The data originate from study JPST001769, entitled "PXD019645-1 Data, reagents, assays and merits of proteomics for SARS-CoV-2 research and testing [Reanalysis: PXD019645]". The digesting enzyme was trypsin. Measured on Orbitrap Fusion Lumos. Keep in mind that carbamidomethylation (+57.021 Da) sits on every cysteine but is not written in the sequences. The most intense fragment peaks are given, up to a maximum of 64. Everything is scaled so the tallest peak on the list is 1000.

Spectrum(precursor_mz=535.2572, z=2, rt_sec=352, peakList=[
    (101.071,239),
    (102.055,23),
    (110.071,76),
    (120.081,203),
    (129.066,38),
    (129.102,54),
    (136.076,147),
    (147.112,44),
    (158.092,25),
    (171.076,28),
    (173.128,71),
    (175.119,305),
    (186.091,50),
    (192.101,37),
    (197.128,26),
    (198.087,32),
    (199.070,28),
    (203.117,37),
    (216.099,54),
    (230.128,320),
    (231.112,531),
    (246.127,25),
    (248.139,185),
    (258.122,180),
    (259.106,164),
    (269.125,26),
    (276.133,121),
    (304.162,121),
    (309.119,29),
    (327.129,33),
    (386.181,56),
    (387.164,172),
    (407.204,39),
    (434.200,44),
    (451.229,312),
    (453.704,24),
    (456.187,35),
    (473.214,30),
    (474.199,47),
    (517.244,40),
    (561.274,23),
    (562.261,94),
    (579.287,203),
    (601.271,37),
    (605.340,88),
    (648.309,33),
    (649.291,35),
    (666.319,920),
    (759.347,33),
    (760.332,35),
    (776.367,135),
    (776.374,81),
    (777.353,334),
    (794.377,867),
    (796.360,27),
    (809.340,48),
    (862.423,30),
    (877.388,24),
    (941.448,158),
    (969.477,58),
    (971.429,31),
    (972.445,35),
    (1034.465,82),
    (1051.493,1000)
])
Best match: QFQSQFER
Confidence: 0.99
Calculated mass: 1068.4989 Da
Precursor mass error: +0.9 ppm
Observed mass: 1068.500 Da
Identified fragments:
101.071 a1
102.055 immonium E
120.081 immonium F
158.092 y1-NH3
175.119 y1
198.087 internal QS-H2O
216.099 internal QS
248.139 a2
258.122 b2-H2O
259.106 b2-NH3
276.133 b2
304.162 y2
386.181 b3-H2O
387.164 b3-NH3
434.200 y3-NH3
451.229 y3
473.214 b4-H2O
474.199 b4-NH3
561.274 y4-H2O
562.261 y4-NH3
579.287 y4
601.271 b5-H2O
648.309 y5-H2O
649.291 y5-NH3
666.319 y5
776.367 y6-H2O
777.353 y6-NH3
794.377 y6
877.388 b7-H2O
941.448 y7